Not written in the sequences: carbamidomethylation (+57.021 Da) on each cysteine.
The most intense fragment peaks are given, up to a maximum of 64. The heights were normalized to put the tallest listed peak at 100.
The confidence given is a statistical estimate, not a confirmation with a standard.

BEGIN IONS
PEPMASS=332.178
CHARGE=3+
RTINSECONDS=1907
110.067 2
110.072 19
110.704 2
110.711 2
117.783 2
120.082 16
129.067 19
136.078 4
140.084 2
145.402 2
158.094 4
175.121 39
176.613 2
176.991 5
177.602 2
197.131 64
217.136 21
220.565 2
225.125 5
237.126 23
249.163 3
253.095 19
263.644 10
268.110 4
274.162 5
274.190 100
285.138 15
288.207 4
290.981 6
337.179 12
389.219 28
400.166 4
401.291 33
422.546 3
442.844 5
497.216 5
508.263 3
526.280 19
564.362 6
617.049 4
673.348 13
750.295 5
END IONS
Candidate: [-17.0265]-QIPFHDVR - 99%
Mods: cyclisation to pyroglutamate on the N-terminus; Monoisotopic mass: 993.5032 Da; Matched intensity: 68%; Cleavages seen: 6 of 7; Organism: Homo sapiens; Neutral mass: 993.512 Da; Stretches of unproven order: Q1-I2
Interpreted peaks:
m/z 110.072: imm(H)
m/z 120.082: imm(F)
m/z 158.094: y1-NH3
m/z 175.121: y1
m/z 197.131: a2
m/z 225.125: b2
m/z 253.095: internal-HD
m/z 263.644: y4^2
m/z 274.190: y2
m/z 285.138: internal-FH
m/z 337.179: y5^2
m/z 389.219: y3
m/z 400.166: internal-FHD
m/z 508.263: y4-H2O
m/z 526.280: y4
m/z 673.348: y5

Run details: The biological source of the sample is Homo sapiens. Digested with trypsin. Fragmentation method: HCD.